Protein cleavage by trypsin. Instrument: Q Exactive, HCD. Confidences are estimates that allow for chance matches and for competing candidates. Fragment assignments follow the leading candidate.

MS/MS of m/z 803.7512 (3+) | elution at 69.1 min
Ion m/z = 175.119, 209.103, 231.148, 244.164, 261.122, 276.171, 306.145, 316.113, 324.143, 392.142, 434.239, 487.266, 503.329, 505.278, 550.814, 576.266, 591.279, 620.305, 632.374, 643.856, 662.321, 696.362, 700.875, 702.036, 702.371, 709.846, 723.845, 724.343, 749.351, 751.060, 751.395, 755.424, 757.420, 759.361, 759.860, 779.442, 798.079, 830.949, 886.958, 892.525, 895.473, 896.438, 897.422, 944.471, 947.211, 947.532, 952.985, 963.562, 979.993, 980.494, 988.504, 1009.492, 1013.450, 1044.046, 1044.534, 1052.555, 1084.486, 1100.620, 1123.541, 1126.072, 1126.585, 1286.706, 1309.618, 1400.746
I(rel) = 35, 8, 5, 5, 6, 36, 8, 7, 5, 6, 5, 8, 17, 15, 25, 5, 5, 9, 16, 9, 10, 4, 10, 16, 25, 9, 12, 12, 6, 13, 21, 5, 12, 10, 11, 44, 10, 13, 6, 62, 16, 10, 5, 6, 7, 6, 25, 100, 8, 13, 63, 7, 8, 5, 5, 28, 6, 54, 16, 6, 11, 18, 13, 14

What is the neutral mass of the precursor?
Subtract 1.00728 from the m/z and multiply the result by 3: 2408.232 Da.

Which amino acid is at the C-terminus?
The residue is arginine (R).

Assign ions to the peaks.
963.562 y8, 988.504 y16++, 892.525 y7, 1100.620 y9, 779.442 y6, 276.171 internal FK, 175.119 y1, 1052.555 y17++, 550.814 y9++, 702.371 y17+++ 13C, 952.985 y15++, 751.395 y18+++ 13C, 1286.706 y10, 503.329 y4, 702.036 y17+++, 632.374 y5, 1123.541 b10, 895.473 y14++, 505.278 b5, 1400.746 y11, 830.949 y13++, 980.494 y16-NH3++ 13C, 1309.618 b11, 751.060 y18+++, 724.343 b12++ 13C, 757.420 y12++, 723.845 b12++, 759.860 b13++ 13C, 700.875 y11++, 759.361 b13++, 798.079 precursor-NH3+++, 643.856 y10++, 620.305 b6, 306.145 b3, 979.993 y16-NH3++, 209.103 internal HA, 487.266 b5-H2O, 316.113 internal ADE, 1009.492 b9, 944.471 y15-NH3++, 392.142 internal DEF, 886.958 y14-NH3++, 749.351 b7, 1044.046 y17-NH3++, 434.239 b4, 324.143 internal WH

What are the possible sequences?
SAFKADEFLNWHALFESIKR
Reliability: 0.99